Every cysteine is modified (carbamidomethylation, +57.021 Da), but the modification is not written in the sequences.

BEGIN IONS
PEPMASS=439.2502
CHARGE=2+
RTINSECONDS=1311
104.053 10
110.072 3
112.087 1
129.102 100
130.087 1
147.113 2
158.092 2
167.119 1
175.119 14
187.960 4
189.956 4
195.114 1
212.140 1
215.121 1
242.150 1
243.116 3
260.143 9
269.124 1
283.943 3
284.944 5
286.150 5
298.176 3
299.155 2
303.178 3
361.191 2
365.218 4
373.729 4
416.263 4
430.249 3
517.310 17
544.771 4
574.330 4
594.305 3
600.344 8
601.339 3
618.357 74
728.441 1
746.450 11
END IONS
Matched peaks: immonium M 104.053; immonium R-NH3 112.087; y1-NH3 158.092; y1 175.119; int IQ 242.150; b2-NH3 243.116; b2 260.143; y2-NH3 286.150; y2 303.178; b3 361.191; y6-NH3 2+ 365.218; y6 2+ 373.729; y3 416.263; precursor-H2O 2+ 430.249; y4 517.310; y5-H2O 600.344; y5 618.357; y6-H2O 728.441; y6 746.450
Ranking: {"MKTTIQR": 0.99}
Elemental formula: C36H68N12O11S
Precursor mass error: +0.8 ppm
Share of listed intensity explained: 54%
Bonds covered: 6 of 6
From protein: ATP-dependent 6-phosphofructokinase, platelet type (PFKP, Q01813)
Location: 626-632
Protein's organism: Homo sapiens
Neutral mass: 876.486 Da
Order not shown by the fragments: none

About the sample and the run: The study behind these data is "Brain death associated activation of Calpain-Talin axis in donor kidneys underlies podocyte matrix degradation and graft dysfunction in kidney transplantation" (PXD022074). Sample organism: Homo sapiens. Conditions of this sample: run type: fraction series; material: kidney cortex biopsy, pooled; fraction: gel slice 09. Digestion: trypsin. Tandem mass spectra were obtained on Q Exactive HF.